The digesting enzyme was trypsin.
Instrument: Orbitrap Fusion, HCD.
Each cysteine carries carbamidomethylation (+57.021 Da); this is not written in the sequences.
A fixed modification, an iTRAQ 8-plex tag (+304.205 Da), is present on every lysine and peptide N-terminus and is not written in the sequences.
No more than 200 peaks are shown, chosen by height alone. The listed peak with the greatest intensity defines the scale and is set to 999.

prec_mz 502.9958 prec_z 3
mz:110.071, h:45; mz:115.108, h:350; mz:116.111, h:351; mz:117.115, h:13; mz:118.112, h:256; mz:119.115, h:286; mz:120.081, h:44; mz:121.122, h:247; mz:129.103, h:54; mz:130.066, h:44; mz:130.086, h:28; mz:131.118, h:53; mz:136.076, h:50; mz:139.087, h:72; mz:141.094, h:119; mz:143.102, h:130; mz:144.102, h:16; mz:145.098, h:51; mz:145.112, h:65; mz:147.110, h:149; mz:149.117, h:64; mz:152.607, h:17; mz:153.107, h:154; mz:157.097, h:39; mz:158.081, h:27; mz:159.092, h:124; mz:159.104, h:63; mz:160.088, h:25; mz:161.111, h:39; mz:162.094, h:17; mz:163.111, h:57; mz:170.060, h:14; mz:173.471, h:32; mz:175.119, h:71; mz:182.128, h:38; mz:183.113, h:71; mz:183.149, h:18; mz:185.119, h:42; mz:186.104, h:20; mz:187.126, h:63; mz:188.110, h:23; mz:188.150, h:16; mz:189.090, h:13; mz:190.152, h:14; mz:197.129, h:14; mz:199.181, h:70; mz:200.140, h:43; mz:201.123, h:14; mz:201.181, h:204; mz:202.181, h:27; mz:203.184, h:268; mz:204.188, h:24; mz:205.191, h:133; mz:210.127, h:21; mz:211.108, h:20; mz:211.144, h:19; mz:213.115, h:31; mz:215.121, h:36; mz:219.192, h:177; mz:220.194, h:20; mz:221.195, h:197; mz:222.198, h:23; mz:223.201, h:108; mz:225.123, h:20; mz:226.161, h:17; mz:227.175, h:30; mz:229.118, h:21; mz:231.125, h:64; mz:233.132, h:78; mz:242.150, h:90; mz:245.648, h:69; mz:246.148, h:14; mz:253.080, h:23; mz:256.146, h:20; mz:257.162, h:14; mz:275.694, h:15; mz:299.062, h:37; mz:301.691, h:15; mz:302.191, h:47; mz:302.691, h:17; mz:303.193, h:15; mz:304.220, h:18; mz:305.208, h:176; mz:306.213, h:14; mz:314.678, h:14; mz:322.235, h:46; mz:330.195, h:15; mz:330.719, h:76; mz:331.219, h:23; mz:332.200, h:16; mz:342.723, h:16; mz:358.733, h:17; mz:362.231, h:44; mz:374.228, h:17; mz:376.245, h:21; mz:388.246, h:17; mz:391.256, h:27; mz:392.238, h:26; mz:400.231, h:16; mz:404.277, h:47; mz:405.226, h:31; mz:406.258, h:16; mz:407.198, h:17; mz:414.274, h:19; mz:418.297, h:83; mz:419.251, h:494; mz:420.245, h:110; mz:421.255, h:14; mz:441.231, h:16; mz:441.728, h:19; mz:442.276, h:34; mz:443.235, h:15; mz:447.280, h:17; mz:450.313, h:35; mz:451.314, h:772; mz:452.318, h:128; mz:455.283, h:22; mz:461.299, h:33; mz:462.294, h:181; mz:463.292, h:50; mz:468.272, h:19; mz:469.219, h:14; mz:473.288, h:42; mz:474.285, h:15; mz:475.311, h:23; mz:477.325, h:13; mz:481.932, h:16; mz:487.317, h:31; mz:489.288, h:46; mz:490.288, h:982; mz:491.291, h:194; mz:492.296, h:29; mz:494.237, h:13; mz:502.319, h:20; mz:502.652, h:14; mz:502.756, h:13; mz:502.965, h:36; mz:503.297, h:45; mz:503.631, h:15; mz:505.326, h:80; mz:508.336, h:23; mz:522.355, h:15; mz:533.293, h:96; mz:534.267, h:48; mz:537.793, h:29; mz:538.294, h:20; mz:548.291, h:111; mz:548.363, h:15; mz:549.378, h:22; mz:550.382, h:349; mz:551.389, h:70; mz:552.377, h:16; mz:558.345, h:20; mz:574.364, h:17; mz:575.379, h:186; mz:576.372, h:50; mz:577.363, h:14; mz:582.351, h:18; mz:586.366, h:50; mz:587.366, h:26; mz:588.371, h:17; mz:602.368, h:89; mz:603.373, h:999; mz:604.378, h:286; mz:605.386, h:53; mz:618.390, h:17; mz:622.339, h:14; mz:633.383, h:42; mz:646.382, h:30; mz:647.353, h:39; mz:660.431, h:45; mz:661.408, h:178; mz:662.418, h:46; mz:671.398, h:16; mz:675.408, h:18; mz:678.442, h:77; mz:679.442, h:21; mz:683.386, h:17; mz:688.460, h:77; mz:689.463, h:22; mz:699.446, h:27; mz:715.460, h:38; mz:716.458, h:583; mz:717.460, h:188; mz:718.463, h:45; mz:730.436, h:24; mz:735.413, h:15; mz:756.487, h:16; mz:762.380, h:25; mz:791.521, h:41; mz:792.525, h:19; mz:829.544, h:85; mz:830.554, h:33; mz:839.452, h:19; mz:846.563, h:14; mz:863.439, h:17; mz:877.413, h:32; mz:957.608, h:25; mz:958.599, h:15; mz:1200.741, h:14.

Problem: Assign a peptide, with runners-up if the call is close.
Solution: NALLLQVK - very high

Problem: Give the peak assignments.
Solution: b3 603.373; b2 490.288; y1 451.314; b4 716.458; b1 419.251; reporter 116.111; reporter 115.108; y2 550.382; reporter 119.115; b3+i 604.378; reporter 118.112; reporter 121.122; b2+i 491.291; b4+i 717.460; a3 575.379; a2 462.294; y3-NH3 661.408; y1+i 452.318; LQ internal 242.150; b5 829.544; a4 688.460; y3 678.442; y2+i 551.389; LL-CO internal 199.181; b3+2i 605.386; a2+i 463.292; y3-H2O 660.431; b4+2i 718.463; y4 791.521; b5+i 830.554; LL internal 227.175; b2+2i 492.296; a1 391.256; b6 957.608; a4+i 689.463; y3+i 679.442; y4+i 792.525; y1²⁺ 226.161; y2²⁺ 275.694; reporter 117.115

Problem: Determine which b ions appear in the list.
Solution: b1, b2, b3, b4, b5 and b6.

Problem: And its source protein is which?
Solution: Titin (A0A480SN35), residues 3770 to 3777 (not unique: other genes encoding it, 4).

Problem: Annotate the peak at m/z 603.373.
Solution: The identity of the m/z 603.373 peak is b3: the first 3 residues (NAL), charge 1+.

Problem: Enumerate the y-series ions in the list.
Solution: y1, y2, y3 and y4.